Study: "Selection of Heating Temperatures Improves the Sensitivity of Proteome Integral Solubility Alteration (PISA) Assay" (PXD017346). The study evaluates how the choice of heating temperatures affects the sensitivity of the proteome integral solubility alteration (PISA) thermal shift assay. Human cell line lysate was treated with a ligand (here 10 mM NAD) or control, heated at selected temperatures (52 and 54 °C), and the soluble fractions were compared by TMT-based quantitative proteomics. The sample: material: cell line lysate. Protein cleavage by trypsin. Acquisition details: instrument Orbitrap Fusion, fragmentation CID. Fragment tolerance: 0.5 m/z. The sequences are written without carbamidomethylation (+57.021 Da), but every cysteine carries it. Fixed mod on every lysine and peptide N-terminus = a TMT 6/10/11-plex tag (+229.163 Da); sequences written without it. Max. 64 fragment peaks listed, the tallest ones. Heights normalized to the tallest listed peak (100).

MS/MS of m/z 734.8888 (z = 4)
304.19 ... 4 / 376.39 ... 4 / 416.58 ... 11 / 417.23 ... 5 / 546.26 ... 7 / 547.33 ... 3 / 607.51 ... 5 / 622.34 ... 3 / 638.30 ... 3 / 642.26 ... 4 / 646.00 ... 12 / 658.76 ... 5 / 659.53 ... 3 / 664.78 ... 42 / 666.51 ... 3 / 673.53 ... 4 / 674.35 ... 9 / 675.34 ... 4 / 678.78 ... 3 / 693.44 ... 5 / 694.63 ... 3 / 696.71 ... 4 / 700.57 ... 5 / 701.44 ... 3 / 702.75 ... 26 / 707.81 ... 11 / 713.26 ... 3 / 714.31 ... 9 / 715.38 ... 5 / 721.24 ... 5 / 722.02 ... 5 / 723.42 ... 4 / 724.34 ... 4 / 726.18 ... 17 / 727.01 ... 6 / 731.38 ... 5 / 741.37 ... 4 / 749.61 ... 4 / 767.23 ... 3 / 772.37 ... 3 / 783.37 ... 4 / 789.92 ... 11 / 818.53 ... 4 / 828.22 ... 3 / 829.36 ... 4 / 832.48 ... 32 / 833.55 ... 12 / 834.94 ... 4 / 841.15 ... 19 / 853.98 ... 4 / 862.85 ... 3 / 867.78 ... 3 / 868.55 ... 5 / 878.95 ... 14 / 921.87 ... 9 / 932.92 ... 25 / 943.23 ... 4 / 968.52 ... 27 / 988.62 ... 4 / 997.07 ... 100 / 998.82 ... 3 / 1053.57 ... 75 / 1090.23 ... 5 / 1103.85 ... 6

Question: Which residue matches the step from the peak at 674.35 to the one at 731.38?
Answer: The separation is 57.03, consistent with glycine (G) at residue mass 57.02.

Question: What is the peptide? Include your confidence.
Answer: {"ILWVDENNLTAHVEAGITGQELER": "99%"}

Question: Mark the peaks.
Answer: y2 +ER 304.19, y3 +L 417.23, y4 +E 546.26, y5 +Q 674.35, y6 +G 731.38, y7 +T 832.48, y7²⁺ 416.58, b12²⁺ 818.53, b14²⁺ +VE 932.92, y6-NH3 714.31, y4+i 547.33, y5+i 675.34, y6-NH3+i 715.38, y7+i 833.55

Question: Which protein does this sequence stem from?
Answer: Alkyldihydroxyacetonephosphate synthase, peroxisomal (AGPS, O00116), residues 266 to 289.

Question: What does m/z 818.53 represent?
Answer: m/z 818.53 = b12²⁺; the first 12 residues (ILWVDENNLTAH), charge 2+.